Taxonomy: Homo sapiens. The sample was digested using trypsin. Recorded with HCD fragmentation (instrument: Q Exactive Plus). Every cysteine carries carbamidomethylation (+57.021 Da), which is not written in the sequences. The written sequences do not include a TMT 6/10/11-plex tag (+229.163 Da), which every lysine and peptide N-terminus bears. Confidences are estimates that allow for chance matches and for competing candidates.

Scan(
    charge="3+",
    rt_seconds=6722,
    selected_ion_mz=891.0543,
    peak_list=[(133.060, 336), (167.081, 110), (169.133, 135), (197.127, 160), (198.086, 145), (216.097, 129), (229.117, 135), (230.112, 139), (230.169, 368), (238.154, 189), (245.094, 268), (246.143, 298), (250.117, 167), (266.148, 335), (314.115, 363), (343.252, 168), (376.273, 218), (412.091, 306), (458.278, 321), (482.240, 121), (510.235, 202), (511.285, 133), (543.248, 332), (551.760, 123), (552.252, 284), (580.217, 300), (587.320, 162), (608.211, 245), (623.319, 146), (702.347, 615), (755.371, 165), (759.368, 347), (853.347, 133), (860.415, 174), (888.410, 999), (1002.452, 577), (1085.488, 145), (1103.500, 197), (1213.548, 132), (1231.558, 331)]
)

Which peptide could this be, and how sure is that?
IDEDGENTQIEDTEPM(+15.99)S(+79.97)PVLN
Certainty: 99%

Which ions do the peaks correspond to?
133.06 (y(1)), 169.13 (int PV-CO), 197.13 (int PV), 198.09 (int NT-H2O), 216.10 (int NT), 229.12 (y(2)-NH3), 230.11 (int TQ), 230.17 (tag ion), 245.09 (int PM(+15.99)), 246.14 (y(2)), 343.25 (b(1)), 412.09 (int PM(+15.99)S(+79.97)), 458.28 (b(2)), 511.29 (y(5)-H3PO4), 587.32 (b(3)), 608.21 (int PM(+15.99)S(+79.97)PV), 702.35 (b(4)), 755.37 (y(7)-H3PO4), 759.37 (b(5)), 853.35 (y(7)), 860.42 (a(6)), 888.41 (b(6)), 1002.45 (b(7)), 1085.49 (b(8)-H2O), 1103.50 (b(8)), 1213.55 (b(9)-H2O), 1231.56 (b(9))

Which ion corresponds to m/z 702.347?
Assignment for m/z 702.347: b(4), i.e. the first 4 residues (IDED), charge 1+.